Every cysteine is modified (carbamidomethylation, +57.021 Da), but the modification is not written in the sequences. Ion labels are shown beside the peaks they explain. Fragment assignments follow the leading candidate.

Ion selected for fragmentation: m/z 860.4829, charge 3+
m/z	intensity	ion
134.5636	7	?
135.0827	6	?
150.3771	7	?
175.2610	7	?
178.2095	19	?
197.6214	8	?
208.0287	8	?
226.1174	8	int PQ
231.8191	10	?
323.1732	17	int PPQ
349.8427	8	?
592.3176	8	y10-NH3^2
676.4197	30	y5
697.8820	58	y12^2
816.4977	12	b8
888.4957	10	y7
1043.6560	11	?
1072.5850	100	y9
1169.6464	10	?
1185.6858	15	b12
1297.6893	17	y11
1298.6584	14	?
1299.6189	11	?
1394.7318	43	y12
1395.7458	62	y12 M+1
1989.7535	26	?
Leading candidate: LPAPLPLNLNAAPPQPSPDYPLRK - probable
Precursor error: -0.1 ppm | Source protein: histone deacetylase (LOC113502044, A0A7E5WGG3) | Residues: 212-235 | Observed mass: 2578.427 Da

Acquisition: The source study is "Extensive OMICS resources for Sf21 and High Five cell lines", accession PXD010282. Species listed for the study: Spodoptera frugiperda and Trichoplusia ni. Conditions of this sample: strain: High Five; material: cells; extract: tryptic peptides, high pH reversed-phase prefractionated; method: MaxQuant Andromeda peak list, HCD FTMS. Cleavage enzyme: trypsin. Processing: isotope clusters collapsed and converted to charge 1; other peaks left as measured.